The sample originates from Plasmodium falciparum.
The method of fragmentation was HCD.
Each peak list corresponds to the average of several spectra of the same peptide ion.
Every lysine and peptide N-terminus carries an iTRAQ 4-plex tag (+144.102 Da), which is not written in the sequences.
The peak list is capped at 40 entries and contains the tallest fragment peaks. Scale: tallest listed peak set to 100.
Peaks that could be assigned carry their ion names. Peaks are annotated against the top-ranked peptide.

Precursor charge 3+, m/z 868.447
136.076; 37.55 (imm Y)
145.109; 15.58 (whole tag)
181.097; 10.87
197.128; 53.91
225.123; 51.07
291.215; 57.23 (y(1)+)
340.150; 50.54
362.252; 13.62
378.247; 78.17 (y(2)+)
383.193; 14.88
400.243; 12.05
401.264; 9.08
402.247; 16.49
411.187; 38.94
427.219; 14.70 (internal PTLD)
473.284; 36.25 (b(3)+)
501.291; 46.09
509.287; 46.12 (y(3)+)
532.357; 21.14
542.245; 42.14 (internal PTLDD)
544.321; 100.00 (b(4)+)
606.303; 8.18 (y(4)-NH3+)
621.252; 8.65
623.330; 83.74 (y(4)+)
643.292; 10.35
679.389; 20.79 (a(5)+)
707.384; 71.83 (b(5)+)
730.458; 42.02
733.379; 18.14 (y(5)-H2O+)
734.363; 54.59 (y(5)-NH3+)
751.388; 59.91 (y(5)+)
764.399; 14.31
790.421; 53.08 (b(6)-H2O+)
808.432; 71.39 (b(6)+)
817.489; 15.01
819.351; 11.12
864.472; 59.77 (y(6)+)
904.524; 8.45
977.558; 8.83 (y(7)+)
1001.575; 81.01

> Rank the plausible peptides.
ISQAYTPTLDDYNLIQNMSK
Reliability: 99%
Alternative assignments: -